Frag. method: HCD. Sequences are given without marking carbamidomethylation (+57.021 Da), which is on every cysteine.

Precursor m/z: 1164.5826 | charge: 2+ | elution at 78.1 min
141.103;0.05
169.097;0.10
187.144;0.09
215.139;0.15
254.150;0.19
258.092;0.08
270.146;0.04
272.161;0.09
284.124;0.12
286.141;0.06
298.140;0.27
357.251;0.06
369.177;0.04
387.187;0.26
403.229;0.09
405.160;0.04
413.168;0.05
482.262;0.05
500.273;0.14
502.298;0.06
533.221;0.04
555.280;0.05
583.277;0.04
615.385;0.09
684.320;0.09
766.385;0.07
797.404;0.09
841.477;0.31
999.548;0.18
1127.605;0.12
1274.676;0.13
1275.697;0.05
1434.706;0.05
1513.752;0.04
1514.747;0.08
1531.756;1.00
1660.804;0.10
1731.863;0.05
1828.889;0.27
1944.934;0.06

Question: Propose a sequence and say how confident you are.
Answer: ITGLDPAEPCFQGTPELVRLD (prob. 98%)

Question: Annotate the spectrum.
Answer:
| m/z | ion |
|---|---|
| 141.103 | internal PA-CO |
| 169.097 | internal PA |
| 187.144 | a2 |
| 215.139 | b2 |
| 254.150 | b3-H2O |
| 258.092 | internal PC |
| 272.161 | b3 |
| 284.124 | internal DPA |
| 286.141 | internal GLD |
| 298.140 | internal PAE |
| 387.187 | internal TGLD |
| 403.229 | y3 |
| 405.160 | internal PCF |
| 413.168 | internal DPAE |
| 482.262 | b5-H2O |
| 500.273 | b5 |
| 502.298 | y4 |
| 533.221 | internal PCFQ |
| 615.385 | y5 |
| 766.385 | y13++ |
| 797.404 | b8 |
| 841.477 | y7 |
| 999.548 | y9 |
| 1127.605 | y10 |
| 1274.676 | y11 |
| 1434.706 | y12 |
| 1513.752 | y13-H2O |
| 1514.747 | y13-NH3 |
| 1531.756 | y13 |
| 1660.804 | y14 |
| 1828.889 | y16 |

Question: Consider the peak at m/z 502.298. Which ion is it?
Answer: The peak at m/z 502.298 is y4: the last 4 residues (VRLD), charge 1+.

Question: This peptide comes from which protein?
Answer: Pancreatic triacylglycerol lipase (PNLIP, P16233), residues 189 to 209.

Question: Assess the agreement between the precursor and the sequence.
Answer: The mass error is +1.7 ppm, as the calculated m/z is 1164.5807.

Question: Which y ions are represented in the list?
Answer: y3, y4, y5, y7, y9, y10, y11, y12, y13, y14 and y16.